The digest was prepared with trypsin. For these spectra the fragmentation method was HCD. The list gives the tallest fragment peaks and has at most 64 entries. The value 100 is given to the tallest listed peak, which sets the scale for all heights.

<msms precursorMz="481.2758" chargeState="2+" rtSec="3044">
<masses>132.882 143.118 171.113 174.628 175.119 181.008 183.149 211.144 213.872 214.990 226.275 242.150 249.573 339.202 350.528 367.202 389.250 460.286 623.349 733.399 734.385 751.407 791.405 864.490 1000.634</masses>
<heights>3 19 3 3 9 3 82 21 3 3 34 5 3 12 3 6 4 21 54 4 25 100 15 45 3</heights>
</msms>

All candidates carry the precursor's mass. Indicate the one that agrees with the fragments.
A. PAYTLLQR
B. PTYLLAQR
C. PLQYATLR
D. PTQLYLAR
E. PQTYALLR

C, namely PLQYATLR. Counting the matched b and y ions gives 2 for A, 2 for B, 8 for C, 2 for D and 2 for E.

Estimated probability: 99%
Marked peaks: y1+ (175.119); a2+ (183.149); b2+ (211.144); int. LQ (242.150); b3+ (339.202); y6-H2O++ (367.202); y3+ (389.250); y4+ (460.286); y5+ (623.349); y6-H2O+ (733.399); y6-NH3+ (734.385); y6+ (751.407); y7+ (864.490)